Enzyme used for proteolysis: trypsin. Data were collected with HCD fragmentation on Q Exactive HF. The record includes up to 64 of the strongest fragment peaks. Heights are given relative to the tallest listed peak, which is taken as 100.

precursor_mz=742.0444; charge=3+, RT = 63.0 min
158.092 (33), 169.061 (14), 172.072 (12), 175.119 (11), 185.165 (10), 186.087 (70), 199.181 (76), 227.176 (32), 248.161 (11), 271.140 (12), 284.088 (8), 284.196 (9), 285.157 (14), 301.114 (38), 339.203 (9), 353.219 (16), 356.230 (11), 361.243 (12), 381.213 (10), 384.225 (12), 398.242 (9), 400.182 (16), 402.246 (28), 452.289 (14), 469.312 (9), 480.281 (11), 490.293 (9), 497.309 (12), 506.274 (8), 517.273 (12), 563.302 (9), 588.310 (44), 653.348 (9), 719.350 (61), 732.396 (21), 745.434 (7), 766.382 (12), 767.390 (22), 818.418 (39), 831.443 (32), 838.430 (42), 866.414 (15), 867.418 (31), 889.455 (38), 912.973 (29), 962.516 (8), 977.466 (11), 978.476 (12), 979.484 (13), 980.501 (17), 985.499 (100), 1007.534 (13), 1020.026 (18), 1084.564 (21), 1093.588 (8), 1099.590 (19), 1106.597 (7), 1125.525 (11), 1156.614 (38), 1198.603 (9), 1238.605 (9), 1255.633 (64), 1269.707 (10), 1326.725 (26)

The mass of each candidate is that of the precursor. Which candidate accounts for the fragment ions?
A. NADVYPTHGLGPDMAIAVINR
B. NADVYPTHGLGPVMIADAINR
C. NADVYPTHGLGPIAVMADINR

C, that is, NADVYPTHGLGPIAVMADINR. The matched b and y ions number 15 for A, 16 for B and 20 for C.

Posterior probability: 99%
Fragment annotation: 158.092 a2, 169.061 b2-NH3, 175.119 y1, 186.087 b2, 284.088 b3-NH3, 284.196 internal IAV, 301.114 b3, 339.203 internal GPIA, 400.182 b4, 402.246 y3, 506.274 internal PTHGL, 517.273 y4, 588.310 y5, 719.350 y6, 732.396 y14++, 818.418 y7, 831.443 y16++, 889.455 y8, 912.973 y17++, 962.516 y18++, 1020.026 y19++, 1099.590 y10, 1125.525 b11, 1156.614 y11, 1269.707 y12, 1326.725 y13